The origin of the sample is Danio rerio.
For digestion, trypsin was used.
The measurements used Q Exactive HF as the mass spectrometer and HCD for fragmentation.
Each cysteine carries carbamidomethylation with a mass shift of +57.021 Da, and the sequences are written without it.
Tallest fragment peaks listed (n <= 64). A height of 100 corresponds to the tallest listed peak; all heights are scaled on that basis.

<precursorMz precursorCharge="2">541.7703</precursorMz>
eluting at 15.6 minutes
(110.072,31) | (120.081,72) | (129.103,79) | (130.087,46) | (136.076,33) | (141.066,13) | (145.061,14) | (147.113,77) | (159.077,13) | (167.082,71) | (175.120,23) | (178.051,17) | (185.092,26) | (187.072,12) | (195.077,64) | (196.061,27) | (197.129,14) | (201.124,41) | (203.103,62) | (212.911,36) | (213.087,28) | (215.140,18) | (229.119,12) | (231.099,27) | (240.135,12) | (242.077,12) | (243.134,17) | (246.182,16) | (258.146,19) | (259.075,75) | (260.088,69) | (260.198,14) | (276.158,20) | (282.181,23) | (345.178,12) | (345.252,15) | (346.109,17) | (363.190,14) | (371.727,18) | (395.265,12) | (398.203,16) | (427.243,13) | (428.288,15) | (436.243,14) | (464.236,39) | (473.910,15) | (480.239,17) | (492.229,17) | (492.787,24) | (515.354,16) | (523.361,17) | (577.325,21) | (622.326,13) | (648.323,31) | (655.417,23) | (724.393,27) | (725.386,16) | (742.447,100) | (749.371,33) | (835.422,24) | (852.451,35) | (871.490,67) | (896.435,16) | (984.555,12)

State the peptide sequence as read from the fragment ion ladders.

The 2+ precursor ion, m/z 541.7703, has neutral mass 1081.526 Da.

Start at 19.018 (water plus a proton) and follow the y series from the C-terminus:
y1 147.113: +128.095 = K
y2 276.158: +129.045 = E
y3 363.190: +87.032 = S
y4 464.236: +101.046 = T
y5 577.325: +113.089 = L/I
y6 724.393: +147.068 = F
y7 852.451: +128.058 = Q
Subtract the last y ion from the whole peptide (MH+): 230.08 = maybe E + T; order not shown

Together the steps give (230.08 Da)QFLTSEK, with each open stretch written as its mass. L stands for leucine or isoleucine, which have the same mass.

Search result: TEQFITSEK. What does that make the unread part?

230.08 = TE (calculated 230.090)
Its calculated mass is 1081.529 Da, and the precursor gives 1081.526.

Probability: 0.99
Annotation: 120.081 immonium F; 129.103 y1-H2O; 130.087 y1-NH3; 147.113 y1; 203.103 a2; 213.087 b2-H2O; 231.099 b2; 258.146 y2-H2O; 276.158 y2; 345.178 y3-H2O; 363.190 y3; 464.236 y4; 577.325 y5; 724.393 y6; 835.422 y7-NH3; 852.451 y7